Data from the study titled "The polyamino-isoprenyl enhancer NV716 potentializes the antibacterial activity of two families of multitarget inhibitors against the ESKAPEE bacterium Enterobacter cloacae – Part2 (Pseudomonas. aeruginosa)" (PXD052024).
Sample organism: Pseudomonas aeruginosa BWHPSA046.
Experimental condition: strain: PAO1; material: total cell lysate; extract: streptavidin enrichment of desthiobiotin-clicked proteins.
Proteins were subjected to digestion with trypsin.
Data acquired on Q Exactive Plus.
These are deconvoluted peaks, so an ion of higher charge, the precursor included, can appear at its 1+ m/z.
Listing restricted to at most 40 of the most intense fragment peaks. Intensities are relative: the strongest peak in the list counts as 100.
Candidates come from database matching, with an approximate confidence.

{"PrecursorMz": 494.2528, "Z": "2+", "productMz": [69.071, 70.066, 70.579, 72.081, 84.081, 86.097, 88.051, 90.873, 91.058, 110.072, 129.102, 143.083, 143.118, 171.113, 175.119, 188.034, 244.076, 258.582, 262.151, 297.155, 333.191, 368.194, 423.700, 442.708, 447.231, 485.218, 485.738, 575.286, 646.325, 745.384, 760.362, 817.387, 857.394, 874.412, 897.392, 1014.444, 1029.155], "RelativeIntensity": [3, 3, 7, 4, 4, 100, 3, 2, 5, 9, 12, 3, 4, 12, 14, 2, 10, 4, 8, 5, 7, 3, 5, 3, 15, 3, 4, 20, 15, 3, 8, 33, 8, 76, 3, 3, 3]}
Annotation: 175.119 = y1 +R, 262.151 = y2 +S, 333.191 = y3 +A, 447.231 = y4 +N, 575.286 = y5 +Q, 646.325 = y6 +A, 760.362 = y7 +N, 817.387 = y8 +G, 874.412 = y9 +G, 171.113 = b2 +IG, 857.394 = y9-NH3, 143.118 = a2, 485.738 = precursor-NH3^2+, 86.097 = L/I immonium
Putative peptide: IGGNAQNASR, 0.99
Molecular formula: C38H66N16O15
Calculated mass: 986.4894 Da
Error: +1.7 ppm
Intensity explained: 76%
Bond coverage: 9 of 9
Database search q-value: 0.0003
From protein: Glycine--tRNA ligase beta subunit (glyS, Q9I7B8)
Location: 374-383
Order taken from the database: none